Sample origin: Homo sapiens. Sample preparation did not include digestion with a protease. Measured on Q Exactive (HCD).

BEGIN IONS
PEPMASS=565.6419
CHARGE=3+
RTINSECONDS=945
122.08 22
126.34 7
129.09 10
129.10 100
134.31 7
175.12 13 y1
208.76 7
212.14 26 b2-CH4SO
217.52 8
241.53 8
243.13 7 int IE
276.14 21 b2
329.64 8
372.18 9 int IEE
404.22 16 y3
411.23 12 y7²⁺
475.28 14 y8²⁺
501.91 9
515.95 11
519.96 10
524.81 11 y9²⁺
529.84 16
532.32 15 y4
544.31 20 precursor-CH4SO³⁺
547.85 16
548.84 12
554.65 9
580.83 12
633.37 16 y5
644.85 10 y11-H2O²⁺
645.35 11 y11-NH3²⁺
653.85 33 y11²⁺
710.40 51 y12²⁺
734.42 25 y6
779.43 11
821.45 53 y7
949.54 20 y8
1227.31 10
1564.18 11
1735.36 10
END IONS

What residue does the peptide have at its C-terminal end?
Arginine (R).

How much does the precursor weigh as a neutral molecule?
The expression (m/z − 1.00728) × 3 evaluates to 1693.904 Da.

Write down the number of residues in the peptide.
The peptide is 14 residues long.

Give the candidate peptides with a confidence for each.
M(ox)KIEEVKSTTKTQR
Probability correct: 99%

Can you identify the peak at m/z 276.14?
m/z 276.14 represents b2, namely the first 2 residues (MK), charge 1+.

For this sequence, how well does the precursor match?
That is an error of +0.4 ppm, since the calculated m/z is 565.6417.